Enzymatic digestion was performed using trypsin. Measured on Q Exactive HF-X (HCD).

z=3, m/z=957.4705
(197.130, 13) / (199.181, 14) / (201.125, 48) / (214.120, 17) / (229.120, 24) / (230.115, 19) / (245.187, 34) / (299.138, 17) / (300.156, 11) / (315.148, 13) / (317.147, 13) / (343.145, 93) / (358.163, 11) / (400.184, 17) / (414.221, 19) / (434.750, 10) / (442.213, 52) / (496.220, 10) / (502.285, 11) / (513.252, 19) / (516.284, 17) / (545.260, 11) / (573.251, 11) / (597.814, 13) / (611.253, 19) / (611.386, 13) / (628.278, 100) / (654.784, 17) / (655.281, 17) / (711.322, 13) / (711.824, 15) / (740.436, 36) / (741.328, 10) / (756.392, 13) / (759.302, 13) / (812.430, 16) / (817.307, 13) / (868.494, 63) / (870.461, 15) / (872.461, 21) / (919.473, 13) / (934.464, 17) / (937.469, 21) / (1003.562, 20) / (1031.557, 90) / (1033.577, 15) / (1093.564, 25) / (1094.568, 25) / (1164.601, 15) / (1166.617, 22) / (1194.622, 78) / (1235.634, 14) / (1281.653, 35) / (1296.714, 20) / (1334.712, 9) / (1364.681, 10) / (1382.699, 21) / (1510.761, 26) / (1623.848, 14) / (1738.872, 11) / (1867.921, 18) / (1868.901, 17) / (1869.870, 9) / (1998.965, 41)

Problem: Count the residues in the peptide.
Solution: 24 residues.

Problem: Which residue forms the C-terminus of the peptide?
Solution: Leucine or isoleucine, symbol L/I.

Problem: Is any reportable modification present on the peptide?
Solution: None to report.

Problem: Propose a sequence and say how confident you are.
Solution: ILRDIEQYYSTQIDEMPMNVADLI - 99%

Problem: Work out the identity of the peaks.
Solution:
628.28 internal PMNVAD
343.15 internal PMN
1031.56 b8+
1194.62 b9+
868.49 b7+
442.21 internal PMNV
201.13 internal DI-CO
1998.97 b16+
740.44 b6+
1281.65 b10+
245.19 y2+
1510.76 b12+
229.12 internal DI
872.46 y8+
1382.70 b11+
1003.56 a8+
513.25 internal PMNVA
230.12 internal TQ
1867.92 b15+
214.12 internal NV
400.18 internal NVAD
516.28 b8++
299.14 internal STQ-H2O
934.46 b15++
812.43 b13++
199.18 a2+
1623.85 b13+
597.81 b9++
317.15 internal STQ
611.39 b5+
300.16 internal ADL
1738.87 b14+
358.16 internal DIE
1364.68 b11-H2O+
434.75 b7++

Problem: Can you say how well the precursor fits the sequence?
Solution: The calculated m/z comes out at 957.4699, for an error of +0.7 ppm.

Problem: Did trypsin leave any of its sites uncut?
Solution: n = 1; after R3.